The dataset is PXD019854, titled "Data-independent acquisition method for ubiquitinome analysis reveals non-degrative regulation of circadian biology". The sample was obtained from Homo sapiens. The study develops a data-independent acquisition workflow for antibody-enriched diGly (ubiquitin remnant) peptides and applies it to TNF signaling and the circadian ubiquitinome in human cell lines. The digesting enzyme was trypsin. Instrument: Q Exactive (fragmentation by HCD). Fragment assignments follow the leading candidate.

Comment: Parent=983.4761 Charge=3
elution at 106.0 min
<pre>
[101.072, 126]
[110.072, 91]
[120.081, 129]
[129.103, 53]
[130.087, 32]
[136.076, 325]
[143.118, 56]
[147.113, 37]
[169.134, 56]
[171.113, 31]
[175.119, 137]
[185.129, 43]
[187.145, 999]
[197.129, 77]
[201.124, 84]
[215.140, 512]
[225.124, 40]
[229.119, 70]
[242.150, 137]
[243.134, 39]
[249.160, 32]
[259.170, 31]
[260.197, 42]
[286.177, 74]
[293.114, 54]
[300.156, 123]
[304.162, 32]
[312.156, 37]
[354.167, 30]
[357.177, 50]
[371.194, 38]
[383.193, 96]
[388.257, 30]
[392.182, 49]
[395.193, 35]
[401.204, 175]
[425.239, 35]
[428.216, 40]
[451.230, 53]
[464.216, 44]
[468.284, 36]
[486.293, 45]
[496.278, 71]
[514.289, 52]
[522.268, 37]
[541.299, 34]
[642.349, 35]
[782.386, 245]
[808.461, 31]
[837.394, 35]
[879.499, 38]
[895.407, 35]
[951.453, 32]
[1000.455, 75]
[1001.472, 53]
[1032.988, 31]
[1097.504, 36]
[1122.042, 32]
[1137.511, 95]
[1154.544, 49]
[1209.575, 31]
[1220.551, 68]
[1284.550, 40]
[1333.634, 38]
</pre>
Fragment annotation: 175.119 [y1 +R]; 304.162 [y2 +E]; 451.230 [y3 +F]; 522.268 [y4 +A]; 782.386 [y6 +PY]; 1000.455 [y7 +W(+31.99)]; 1137.511 [y8 +H]; 1284.550 [y9 +M(+15.99)]; 837.394 [y12^2 +LYL]; 951.453 [y14^2 +LD]; 1032.988 [y15^2 +Y]; 1097.504 [y16^2 +E]; 215.140 [b2 +TL]; 286.177 [b3 +A]; 401.204 [b4 +D]; 514.289 [b5 +L]; 642.349 [b6 +Q]; 1220.551 [y9-CH4SO]; 1333.634 [y10-CH4SO]; 197.129 [b2-H2O]; 383.193 [b4-H2O]; 496.278 [b5-H2O]; 187.145 [a2]; 486.293 [a5]; 185.129 [internal LA]; 201.124 [internal DL-CO]; 225.124 [internal LE-H2O]; 229.119 [internal DL]; 242.150 [internal LQ]; 243.134 [internal LE]; 293.114 [internal EY]; 300.156 [internal LAD]; 357.177 [internal DLQ]; 371.194 [internal QLE]; 392.182 [internal YLD]; 428.216 [internal ADLQ]; 101.072 [imm(Q)]; 110.072 [imm(H)]; 120.081 [imm(F)]; 136.076 [imm(Y)]
Proposed sequence: TLADLQLEYLDLYLM(+15.99)HW(+31.99)PYAFER, fairly high, 90%
Modifications: oxidation on M15 and dioxidation on W17 | Molecular formula: C138H198N30O40S | Precursor error: -1.3 ppm | Cleavages seen: 17 of 22 | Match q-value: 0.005 | From protein: Aldo-keto reductase family 1 member A1 (AKR1A1, P14550) | Protein positions: 98-120 | Measured neutral mass: 2947.406 Da | Residues whose order the peaks leave open: T1-L2, L10-D11, L12-L14, P18-Y19